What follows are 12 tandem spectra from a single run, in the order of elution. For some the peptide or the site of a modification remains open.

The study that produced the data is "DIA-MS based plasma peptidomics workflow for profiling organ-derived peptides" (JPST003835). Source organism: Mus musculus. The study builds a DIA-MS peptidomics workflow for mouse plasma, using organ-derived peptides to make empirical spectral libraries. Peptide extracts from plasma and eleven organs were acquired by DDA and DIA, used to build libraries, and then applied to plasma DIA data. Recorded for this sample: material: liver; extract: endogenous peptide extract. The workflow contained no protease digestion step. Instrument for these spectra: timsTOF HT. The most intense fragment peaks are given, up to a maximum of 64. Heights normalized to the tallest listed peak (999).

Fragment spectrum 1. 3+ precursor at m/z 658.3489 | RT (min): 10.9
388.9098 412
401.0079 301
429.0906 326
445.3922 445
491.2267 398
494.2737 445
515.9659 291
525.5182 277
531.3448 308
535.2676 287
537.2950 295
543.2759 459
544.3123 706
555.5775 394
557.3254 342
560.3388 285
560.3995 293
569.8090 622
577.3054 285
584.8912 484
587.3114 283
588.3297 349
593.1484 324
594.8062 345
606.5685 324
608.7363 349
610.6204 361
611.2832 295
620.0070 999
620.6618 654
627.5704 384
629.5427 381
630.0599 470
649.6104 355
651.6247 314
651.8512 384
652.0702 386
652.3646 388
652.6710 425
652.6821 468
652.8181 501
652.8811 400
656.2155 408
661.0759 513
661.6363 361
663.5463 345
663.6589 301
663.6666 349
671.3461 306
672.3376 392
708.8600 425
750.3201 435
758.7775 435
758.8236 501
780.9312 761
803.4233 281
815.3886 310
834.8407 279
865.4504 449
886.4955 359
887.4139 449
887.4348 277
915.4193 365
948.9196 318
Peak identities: 887.41 = y8+, 865.45 = y16++, 577.31 = y16+++, 886.50 = b8+, 494.27 = b9++, 708.86 = b13++, 535.27 = y10-H2O++, 652.67 = parent-NH3+++
Best candidate: DKGDKKTITVSQDEGVRP [90%]
Explained intensity: 12%
Cleavages seen: 5 of 17
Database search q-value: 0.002
Order not shown by the fragments: D1-K2, G3-I8, S11-D13, E14-P18

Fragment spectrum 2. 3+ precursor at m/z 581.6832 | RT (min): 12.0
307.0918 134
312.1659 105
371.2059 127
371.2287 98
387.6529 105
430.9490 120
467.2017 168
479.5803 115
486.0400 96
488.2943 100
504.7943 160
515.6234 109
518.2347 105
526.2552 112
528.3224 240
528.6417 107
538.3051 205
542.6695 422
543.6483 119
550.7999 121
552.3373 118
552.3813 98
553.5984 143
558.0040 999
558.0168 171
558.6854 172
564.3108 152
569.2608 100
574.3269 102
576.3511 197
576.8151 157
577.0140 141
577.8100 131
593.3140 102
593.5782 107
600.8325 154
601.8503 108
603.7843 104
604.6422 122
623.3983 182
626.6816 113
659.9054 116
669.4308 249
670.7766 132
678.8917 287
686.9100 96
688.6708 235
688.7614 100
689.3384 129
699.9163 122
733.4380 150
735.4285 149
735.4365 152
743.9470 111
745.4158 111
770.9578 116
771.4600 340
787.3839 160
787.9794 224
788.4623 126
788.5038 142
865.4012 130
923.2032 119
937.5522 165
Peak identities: 669.43 = y7+, 623.40 = y12++, 787.98 = y16++, 558.00 = y17+++, 937.55 = b10+, 678.89 = b14++, 770.96 = b16++
Best candidate: APGSGKPKLTHPGKAILA [90%]
Explained intensity: 22%
Cleavages seen: 7 of 17
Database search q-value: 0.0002
Order not shown by the fragments: G3-K6, P7-T10, P12-K14, A15-I16, L17-A18

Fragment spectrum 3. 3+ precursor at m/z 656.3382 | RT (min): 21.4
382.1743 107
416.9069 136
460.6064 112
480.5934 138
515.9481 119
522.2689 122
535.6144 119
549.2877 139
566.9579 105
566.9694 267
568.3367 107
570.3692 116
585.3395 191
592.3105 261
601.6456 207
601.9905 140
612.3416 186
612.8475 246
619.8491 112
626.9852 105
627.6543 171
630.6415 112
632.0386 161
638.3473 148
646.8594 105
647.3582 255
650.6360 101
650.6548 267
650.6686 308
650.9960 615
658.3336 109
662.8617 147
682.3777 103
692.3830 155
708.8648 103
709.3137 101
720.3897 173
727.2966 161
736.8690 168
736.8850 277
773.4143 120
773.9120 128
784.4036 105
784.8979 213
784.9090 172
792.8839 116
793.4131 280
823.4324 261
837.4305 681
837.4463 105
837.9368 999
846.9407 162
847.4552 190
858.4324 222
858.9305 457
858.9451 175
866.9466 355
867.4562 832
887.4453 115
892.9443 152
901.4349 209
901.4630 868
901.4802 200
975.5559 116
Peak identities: 736.87 = y12++, 793.41 = y13++, 866.95 = y14++, 382.17 = b3+, 612.34 = b10++, 662.86 = b11++, 837.43 = b14++, 901.46 = b15++, 727.30 = y6-NH3+, 784.40 = y13-H2O++, 784.90 = y13-NH3++, 858.43 = y14-NH3++, 647.36 = b6-H2O+, 682.38 = b12-H2O++, 892.94 = b15-NH3++, 650.65 = parent-NH3+++, 612.85 = b10++ iso1, 784.91 = y13-H2O++ iso1, 837.94 = b14++ iso1
Best candidate: AYFIGLKRHHTGYEQF [90%]
Explained intensity: 41%
Cleavages seen: 7 of 15
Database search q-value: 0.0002
Order not shown by the fragments: A1-Y2, G5-H10, G12-E14

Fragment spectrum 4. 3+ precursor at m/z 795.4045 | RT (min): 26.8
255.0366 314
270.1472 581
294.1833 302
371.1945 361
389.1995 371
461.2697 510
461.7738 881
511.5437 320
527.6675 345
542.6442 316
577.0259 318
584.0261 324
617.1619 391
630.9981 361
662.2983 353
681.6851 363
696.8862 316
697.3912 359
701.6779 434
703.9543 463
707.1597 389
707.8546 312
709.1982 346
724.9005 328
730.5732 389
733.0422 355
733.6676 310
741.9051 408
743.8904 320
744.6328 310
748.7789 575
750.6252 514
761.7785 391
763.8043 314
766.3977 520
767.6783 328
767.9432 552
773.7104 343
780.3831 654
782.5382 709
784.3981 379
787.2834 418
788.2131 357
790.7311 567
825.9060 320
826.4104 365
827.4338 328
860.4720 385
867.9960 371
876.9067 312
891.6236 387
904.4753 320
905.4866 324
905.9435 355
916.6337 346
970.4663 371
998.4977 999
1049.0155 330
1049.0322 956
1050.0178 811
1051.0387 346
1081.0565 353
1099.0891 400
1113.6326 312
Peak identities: 294.18 = y2+, 461.27 = y8++, 696.89 = y12++, 998.50 = y19++, 1049.02 = y20++, 389.20 = b4+, 662.30 = b7+, 270.15 = b3-H2O+, 371.19 = b4-H2O+, 697.39 = y12++ iso1
Best candidate: STVTGESGSADTVRDPRGFAVKF [90%]
Explained intensity: 17%
Cleavages seen: 6 of 22
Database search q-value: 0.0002
Order not shown by the fragments: S1-V3, G5-S7, G8-D11, T12-D15, P16-V21, K22-F23

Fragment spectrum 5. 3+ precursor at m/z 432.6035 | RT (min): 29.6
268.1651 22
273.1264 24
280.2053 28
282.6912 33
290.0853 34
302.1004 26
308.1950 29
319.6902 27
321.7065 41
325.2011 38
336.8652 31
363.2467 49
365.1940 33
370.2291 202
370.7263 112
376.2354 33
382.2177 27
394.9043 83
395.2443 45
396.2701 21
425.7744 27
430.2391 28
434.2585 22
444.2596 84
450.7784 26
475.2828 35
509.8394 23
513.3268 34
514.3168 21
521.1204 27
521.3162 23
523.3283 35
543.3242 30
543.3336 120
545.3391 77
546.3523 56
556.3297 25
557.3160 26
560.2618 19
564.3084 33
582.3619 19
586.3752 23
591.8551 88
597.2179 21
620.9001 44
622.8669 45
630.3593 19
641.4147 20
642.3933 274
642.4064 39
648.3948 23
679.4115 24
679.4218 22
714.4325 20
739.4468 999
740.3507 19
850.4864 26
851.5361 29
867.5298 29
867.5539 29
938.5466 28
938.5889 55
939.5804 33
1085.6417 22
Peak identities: 545.34 = y5+, 642.39 = y6+, 321.71 = y6++, 739.45 = y7+, 370.23 = y7++, 867.53 = y8+, 938.59 = y9+, 1085.64 = y10+, 543.32 = y10++, 591.86 = y11++, 394.90 = y11+++, 376.24 = b7++, 648.39 = parent++, 268.17 = int(PLG), 308.20 = int(PPL), 444.26 = int(PFAK)
Best candidate: IPFAKPPLGSLR [99%]
Explained intensity: 57%
Cleavages seen: 7 of 11
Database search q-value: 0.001
Order not shown by the fragments: L8-R12

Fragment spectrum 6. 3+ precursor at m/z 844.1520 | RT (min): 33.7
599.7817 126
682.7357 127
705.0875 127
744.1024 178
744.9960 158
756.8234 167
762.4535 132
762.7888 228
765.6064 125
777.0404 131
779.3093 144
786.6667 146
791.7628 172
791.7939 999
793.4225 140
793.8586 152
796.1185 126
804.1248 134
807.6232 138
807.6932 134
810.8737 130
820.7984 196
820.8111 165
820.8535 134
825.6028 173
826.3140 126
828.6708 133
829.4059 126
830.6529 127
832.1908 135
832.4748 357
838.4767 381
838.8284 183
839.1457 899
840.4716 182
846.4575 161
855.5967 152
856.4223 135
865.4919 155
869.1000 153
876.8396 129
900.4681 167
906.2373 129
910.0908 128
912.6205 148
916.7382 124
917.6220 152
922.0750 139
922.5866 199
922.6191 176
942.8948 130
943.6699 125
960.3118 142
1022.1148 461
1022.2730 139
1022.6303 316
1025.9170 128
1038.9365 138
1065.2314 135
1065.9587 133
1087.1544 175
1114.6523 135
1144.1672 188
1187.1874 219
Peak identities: 922.08 = y16++, 1022.11 = y18++, 1114.65 = y20++, 838.48 = parent-NH3+++
Best candidate: ASSGGQAEQLDALVKKDKVVVFLK [60%] / another sequence or form [40%]

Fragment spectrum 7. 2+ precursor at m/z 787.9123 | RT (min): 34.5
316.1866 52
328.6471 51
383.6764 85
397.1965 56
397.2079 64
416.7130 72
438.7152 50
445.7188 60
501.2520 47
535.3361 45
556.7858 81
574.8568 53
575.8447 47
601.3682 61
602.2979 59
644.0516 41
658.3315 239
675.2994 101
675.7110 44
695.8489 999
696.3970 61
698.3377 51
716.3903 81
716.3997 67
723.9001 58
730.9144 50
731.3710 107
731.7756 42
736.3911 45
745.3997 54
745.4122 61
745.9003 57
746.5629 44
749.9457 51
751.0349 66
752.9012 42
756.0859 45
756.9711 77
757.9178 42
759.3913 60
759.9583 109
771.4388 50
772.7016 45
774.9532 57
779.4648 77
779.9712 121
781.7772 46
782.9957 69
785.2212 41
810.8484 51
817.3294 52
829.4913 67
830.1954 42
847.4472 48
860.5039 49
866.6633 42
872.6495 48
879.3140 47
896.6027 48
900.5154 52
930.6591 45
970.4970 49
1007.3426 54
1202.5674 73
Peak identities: 601.37 = y6+, 716.39 = y7+, 829.49 = y8+, 900.52 = y9+, 695.85 = y13++, 731.37 = y14++, 397.21 = b4+, 675.30 = b6+
Best candidate: LAPDYDALDVANKIG [99%]
Explained intensity: 32%
Cleavages seen: 7 of 14
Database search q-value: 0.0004
Order not shown by the fragments: P3-D4, Y5-D6, V10-G15

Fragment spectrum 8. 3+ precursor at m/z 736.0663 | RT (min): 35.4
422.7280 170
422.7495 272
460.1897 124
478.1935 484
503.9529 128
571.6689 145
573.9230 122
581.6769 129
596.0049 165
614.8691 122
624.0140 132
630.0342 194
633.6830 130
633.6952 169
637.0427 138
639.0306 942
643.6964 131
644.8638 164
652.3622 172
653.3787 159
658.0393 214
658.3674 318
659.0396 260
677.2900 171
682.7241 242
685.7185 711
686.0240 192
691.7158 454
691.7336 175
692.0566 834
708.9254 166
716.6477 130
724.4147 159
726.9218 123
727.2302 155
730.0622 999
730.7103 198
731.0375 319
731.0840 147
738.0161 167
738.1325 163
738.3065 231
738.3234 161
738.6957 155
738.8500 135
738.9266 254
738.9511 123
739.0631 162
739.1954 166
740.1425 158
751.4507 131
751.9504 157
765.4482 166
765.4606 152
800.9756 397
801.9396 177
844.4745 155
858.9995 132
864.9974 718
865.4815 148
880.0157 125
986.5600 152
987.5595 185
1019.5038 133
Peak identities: 478.19 = y4+, 677.29 = y6+, 1019.50 = y9+, 844.47 = b7+, 422.75 = b7++, 644.86 = b11++, 765.45 = b13++, 800.98 = b14++, 865.00 = b15++, 986.56 = b17++, 460.19 = y4-H2O+, 730.06 = parent-H2O+++
Best candidate: SSRFLPRPVFTKIAQWGTD [90%]
Explained intensity: 26%
Cleavages seen: 7 of 18
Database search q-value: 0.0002
Order not shown by the fragments: S1-R7, P8-F10, K12-I13, W16-G17, T18-D19

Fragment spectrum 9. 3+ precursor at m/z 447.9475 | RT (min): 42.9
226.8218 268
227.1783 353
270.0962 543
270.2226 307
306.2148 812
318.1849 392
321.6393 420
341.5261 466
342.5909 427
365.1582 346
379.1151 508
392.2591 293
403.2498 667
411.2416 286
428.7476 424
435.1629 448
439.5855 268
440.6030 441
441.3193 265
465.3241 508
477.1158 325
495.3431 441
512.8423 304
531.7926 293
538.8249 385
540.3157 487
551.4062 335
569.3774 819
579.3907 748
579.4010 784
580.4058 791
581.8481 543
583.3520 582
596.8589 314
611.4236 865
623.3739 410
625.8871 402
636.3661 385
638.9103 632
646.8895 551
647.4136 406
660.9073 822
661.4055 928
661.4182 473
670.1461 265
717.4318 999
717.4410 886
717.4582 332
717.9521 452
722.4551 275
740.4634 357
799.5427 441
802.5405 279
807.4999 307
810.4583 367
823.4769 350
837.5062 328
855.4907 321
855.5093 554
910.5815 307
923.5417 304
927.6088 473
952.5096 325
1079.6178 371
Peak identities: 799.54 = y7+, 927.61 = y8+, 569.38 = y10++, 318.18 = b3+, 910.58 = y8-NH3+, 837.51 = b8-H2O+
Best candidate: GFIPQALKNLLK [90%]
Explained intensity: 9%
Cleavages seen: 4 of 11
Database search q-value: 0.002
Order not shown by the fragments: G1-F2, A6-K12

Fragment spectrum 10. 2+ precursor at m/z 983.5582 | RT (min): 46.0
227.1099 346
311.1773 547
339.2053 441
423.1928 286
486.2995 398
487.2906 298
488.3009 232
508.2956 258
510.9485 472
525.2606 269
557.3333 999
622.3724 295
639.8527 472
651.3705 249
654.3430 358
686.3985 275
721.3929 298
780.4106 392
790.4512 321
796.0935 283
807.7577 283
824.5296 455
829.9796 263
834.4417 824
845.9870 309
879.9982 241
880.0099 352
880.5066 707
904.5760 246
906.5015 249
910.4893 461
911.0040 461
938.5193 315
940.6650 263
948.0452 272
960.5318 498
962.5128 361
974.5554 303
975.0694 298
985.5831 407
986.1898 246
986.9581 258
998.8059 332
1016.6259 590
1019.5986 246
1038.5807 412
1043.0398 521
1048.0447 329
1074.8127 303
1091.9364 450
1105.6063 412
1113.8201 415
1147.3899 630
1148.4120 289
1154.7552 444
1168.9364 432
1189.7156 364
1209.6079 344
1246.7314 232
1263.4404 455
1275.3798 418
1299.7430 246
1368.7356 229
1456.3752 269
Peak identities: 486.30 = y4+, 557.33 = y5+, 834.44 = y7+, 829.98 = y14++, 948.05 = y16++, 906.50 = b8+, 1019.60 = b9+, 1246.73 = b11+, 845.99 = b15++, 1299.74 = y11-H2O+, 974.56 = parent-H2O++
Best candidate: AHVDLIEKLLNYAPLEK [98%]
Explained intensity: 18%
Cleavages seen: 9 of 16
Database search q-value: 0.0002
Order not shown by the fragments: H2-V3, D4-K8, P14-L15, E16-K17

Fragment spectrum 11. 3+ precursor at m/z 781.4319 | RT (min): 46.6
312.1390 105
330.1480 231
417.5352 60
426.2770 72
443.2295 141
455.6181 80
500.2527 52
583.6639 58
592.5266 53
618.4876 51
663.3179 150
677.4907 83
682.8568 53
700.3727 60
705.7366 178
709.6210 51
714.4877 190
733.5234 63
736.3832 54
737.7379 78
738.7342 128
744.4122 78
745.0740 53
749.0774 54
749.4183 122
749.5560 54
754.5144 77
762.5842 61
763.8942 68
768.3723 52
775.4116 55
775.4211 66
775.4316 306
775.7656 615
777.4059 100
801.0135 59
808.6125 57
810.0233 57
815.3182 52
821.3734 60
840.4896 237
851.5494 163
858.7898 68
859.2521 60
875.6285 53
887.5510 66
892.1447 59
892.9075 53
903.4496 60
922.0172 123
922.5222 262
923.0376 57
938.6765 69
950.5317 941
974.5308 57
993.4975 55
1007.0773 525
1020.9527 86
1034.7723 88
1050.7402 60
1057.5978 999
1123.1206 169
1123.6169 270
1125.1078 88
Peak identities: 714.49 = y6+, 851.55 = y7+, 426.28 = y7++, 840.49 = y14++, 922.02 = y15++, 950.53 = y16++, 1007.08 = y17++, 1057.60 = y18++, 1123.12 = y19++, 749.08 = y19+++, 330.15 = b3+, 443.23 = b4+, 500.25 = b5+, 663.32 = b6+, 312.14 = b3-H2O+, 775.43 = parent-H2O+++, 749.42 = y19+++ iso1, 775.77 = parent-H2O+++ iso1, 922.52 = y15++ iso1, 1123.62 = y19++ iso1
Best candidate: PMTLGYWNTRGLTHSIRLLL [90%]
Explained intensity: 66%
Cleavages seen: 8 of 19
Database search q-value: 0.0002
Order not shown by the fragments: W7-T13, S15-L20

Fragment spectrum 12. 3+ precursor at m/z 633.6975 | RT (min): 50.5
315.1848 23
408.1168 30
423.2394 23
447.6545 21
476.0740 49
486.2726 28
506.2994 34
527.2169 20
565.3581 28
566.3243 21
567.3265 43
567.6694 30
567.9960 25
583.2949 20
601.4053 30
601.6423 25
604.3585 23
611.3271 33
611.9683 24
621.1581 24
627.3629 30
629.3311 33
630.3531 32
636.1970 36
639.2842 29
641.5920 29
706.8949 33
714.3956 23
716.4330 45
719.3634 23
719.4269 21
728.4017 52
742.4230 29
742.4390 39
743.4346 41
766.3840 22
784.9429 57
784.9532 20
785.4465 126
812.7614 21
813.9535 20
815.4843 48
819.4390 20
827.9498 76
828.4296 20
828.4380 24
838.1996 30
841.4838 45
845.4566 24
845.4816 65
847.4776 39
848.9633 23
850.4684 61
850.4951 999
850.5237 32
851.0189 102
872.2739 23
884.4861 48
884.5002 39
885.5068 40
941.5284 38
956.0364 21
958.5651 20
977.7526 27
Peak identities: 601.41 = y5+, 716.43 = y6+, 845.48 = y7+, 423.24 = y7++, 958.57 = y8+, 850.50 = y14++, 828.44 = b7+, 941.53 = b8+, 827.95 = b14++, 884.49 = b15++, 719.43 = y12-H2O++, 841.48 = y14-H2O++, 583.29 = b5-NH3+, 819.44 = b14-NH3++, 742.42 = int(PFRLDL)
Best candidate: AQPFRLDLLEDRSLLL [99%]
Explained intensity: 47%
Cleavages seen: 8 of 15
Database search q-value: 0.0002
Order not shown by the fragments: A1-Q2, P3-D7, R12-L14